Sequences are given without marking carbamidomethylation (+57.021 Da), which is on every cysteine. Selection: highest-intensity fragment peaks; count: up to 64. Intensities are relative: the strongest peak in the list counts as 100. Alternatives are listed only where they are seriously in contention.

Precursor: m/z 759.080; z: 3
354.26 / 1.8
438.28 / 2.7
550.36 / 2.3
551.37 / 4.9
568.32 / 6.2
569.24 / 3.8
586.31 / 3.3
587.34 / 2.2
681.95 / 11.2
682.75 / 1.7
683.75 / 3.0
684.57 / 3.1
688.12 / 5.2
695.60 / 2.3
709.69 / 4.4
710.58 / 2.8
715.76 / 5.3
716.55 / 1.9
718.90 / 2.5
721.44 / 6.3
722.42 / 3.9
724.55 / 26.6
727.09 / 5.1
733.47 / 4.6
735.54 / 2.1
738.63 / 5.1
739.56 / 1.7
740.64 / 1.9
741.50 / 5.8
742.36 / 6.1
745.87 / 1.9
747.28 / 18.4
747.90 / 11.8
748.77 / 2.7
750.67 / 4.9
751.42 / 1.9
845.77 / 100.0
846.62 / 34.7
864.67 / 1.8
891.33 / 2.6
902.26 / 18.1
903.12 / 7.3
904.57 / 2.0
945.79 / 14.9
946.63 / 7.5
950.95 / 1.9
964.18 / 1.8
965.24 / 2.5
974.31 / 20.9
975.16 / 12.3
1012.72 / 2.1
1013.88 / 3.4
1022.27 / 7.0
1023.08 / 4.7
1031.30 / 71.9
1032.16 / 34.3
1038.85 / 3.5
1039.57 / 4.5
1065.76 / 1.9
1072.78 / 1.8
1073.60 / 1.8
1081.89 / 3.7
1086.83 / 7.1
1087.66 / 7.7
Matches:
- LTNGSIPIIGVGGVSSGQEAYKK (prob. 90%)
Chemical formula: C100H167N27O33 | Theoretical neutral mass: 2274.2220 Da | Explained intensity: 44% | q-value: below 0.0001
Interpreted peaks:
  438.28 y3
  586.31 b6
  681.95 y21-H2O 3+
  727.09 b16 2+
  845.77 y17 2+
  902.26 y18 2+
  945.79 y19 2+
  974.31 y20 2+
  1031.30 y21 2+

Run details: The sample comes from Magallana gigas. Experimental condition: material: gill mitochondria; extract: phosphoprotein-enriched mitochondrial proteins. Protease for the digest: trypsin. Fragment masses are of low resolution, good to about 0.5 m/z.